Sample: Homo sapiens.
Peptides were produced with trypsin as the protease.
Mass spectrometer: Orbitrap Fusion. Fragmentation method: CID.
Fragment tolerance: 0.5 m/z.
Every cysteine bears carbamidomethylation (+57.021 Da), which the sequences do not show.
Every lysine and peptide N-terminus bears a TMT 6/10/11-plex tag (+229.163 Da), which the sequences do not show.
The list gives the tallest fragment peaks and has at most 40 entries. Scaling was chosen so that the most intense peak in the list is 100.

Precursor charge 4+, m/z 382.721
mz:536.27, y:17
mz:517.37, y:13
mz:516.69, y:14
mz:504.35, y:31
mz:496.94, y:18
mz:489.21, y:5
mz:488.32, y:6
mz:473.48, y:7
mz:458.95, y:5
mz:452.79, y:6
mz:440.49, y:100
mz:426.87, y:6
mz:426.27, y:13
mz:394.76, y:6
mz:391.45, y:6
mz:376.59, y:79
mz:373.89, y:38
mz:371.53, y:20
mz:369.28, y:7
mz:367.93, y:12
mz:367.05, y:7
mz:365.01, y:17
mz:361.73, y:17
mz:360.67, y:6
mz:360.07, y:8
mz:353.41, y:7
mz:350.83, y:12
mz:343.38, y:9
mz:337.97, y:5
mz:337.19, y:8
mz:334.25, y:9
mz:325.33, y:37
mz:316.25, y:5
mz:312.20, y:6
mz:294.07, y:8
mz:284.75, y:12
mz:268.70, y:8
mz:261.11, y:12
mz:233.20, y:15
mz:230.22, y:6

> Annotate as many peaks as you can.
536.27 = y2+ | 325.33 = y3++ | 440.49 = b5++ | 496.94 = b6++

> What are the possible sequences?
1. RPVCHLCK (prob. 0.90)

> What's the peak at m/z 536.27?
The ion at m/z 536.27 is y2+, corresponding to the last 2 residues (CK), charge 1+.

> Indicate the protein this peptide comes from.
E3 ubiquitin-protein ligase TRIM36 (TRIM36, Q9NQ86), residues 229 to 236.